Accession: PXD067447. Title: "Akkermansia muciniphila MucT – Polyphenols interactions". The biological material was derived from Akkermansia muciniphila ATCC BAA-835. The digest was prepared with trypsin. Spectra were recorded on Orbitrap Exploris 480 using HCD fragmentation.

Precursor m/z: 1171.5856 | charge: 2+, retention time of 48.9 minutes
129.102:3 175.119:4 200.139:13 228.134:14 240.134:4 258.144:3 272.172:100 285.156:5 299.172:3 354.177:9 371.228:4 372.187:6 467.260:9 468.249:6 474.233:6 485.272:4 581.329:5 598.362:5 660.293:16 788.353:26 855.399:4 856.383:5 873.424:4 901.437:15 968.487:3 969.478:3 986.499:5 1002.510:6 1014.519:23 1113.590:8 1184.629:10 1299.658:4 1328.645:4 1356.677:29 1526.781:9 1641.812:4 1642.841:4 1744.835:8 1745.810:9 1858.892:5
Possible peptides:
1. NIGSLLCDGIGDAVLIQGESDPR | high
Chemical formula: C98H164N28O36S | Mass error: -0.7 ppm | Bonds covered: 18 of 22 | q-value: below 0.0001 | Protein: 4-hydroxy-3-methylbut-2-en-1-yl diphosphate synthase (flavodoxin) (ispG, B2UKT9) | Precursor neutral mass: 2341.157 Da
Peak identities: y1 at 175.119; a2 at 200.139; b2 at 228.134; int. IGS-H2O at 240.134; int. IGS at 258.144; y2 at 272.172; b3 at 285.156; int. IQG at 299.172; b4-H2O at 354.177; int. IGSL at 371.228; b4 at 372.187; b5-H2O at 467.260; b5-NH3 at 468.249; y4 at 474.233; b5 at 485.272; b6-NH3 at 581.329; b6 at 598.362; y6 at 660.293; y7 at 788.353; b9-H2O at 855.399; b9-NH3 at 856.383; y8 at 901.437; b10-H2O at 968.487; b10-NH3 at 969.478; b10 at 986.499; y9 at 1014.519; y10 at 1113.590; y11 at 1184.629; y12 at 1299.658; b14 at 1328.645; y13 at 1356.677; y15 at 1526.781; y16 at 1641.812; y17 at 1744.835